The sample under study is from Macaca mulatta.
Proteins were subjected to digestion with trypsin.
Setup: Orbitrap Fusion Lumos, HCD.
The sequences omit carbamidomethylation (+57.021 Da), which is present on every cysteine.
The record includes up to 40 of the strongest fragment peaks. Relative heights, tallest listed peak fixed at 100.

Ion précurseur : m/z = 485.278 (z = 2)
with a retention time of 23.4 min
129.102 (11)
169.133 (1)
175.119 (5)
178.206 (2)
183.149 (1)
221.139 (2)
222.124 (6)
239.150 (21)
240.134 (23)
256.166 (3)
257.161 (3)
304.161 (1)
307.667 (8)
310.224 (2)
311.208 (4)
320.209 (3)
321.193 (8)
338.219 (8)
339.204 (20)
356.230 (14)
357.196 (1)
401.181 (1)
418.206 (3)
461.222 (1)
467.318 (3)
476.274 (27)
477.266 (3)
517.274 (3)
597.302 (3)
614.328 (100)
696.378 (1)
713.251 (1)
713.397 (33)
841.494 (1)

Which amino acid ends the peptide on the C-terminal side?
R, arginine.

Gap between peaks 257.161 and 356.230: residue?
The interval measures 99.069 and matches valine (V), residue mass 99.068.

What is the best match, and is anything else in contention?
QKVPVNER - firm, 99%

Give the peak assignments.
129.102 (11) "?"
169.133 (1) "?"
175.119 (5) "y(1)"
178.206 (2) "?"
183.149 (1) "?"
221.139 (2) "?"
222.124 (6) "?"
239.150 (21) "b(2)-H2O"
240.134 (23) "b(2)-NH3"
256.166 (3) "?"
257.161 (3) "b(2)"
304.161 (1) "y(2)"
307.667 (8) "y(5)++"
310.224 (2) "?"
311.208 (4) "?"
320.209 (3) "?"
321.193 (8) "?"
338.219 (8) "b(3)-H2O"
339.204 (20) "b(3)-NH3"
356.230 (14) "b(3)"
357.196 (1) "?"
401.181 (1) "y(3)-NH3"
418.206 (3) "y(3)"
461.222 (1) "?"
467.318 (3) "?"
476.274 (27) "p-H2O++"
477.266 (3) "?"
517.274 (3) "y(4)"
597.302 (3) "y(5)-NH3"
614.328 (100) "y(5)"
696.378 (1) "?"
713.251 (1) "?"
713.397 (33) "y(6)"
841.494 (1) "y(7)"

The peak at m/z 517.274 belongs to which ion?
m/z 517.274 = y(4); the last 4 residues (VNER), charge 1+.

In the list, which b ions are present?
b2 and b3.